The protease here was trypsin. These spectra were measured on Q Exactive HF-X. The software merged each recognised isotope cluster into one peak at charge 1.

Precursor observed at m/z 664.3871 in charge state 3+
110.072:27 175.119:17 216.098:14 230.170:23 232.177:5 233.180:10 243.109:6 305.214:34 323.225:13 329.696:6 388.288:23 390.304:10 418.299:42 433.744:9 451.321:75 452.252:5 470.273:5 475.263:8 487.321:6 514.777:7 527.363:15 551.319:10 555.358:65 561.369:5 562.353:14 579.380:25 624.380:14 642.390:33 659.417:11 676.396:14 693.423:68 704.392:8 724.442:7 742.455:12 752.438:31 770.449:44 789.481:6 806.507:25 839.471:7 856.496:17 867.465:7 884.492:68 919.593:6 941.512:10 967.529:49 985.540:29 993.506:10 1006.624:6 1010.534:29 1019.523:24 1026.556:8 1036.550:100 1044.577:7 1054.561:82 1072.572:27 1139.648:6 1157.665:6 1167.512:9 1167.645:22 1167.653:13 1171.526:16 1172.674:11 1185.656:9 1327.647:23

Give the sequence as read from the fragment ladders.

Given a precursor m/z of 664.3871 and a charge of 3+, the neutral mass equals 1990.139 Da.

y ladder, starting at 19.018 for water plus a proton, read from the C-terminus:
y1 451.321: +432.303 = K(+304.21)
y2 579.380: +128.059 = Q
y3 693.423: +114.043 = N
y4 806.507: +113.084 = L/I
y5 919.593: +113.086 = L/I
y6 1006.624: +87.031 = S
Spacing between the final y ion and MH+: 984.52 = an open gap

b series, N-terminal residue first, counted from a proton (1.007):
b1 418.299: +417.292 = L/I with the terminal +304.21
b2 555.358: +137.059 = H
b3 642.390: +87.032 = S
b4 770.449: +128.059 = Q
b5 884.492: +114.043 = N
b6 985.540: +101.048 = T
b7 1072.572: +87.032 = S
b8 1185.656: +113.084 = L/I

Record: peptide (tmtpro)-LHSQNTSLINQK(tmtpro), matched; mass 1990.146 Da, calculated. Caveat: nothing in these steps tells L from I.

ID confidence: confident
Interpreted peaks: 110.072 [H immonium], 216.098 [int SQ], 243.109 [int QN], 305.214 [cleaved tag], 390.304 [a1], 418.299 [b1], 433.744 [b5-H2O^2], 451.321 [y1], 527.363 [a2], 555.358 [b2], 561.369 [y2-H2O], 562.353 [y2-NH3], 579.380 [y2], 624.380 [b3-H2O], 642.390 [b3], 676.396 [y3-NH3], 693.423 [y3], 742.455 [a4], 752.438 [b4-H2O], 770.449 [b4], 789.481 [y4-NH3], 806.507 [y4], 856.496 [a5], 867.465 [b5-NH3], 884.492 [b5], 919.593 [y5], 967.529 [b6-H2O], 985.540 [b6], 1006.624 [y6], 1044.577 [a7], 1054.561 [b7-H2O], 1072.572 [b7], 1157.665 [a8], 1167.645 [b8-H2O], 1185.656 [b8]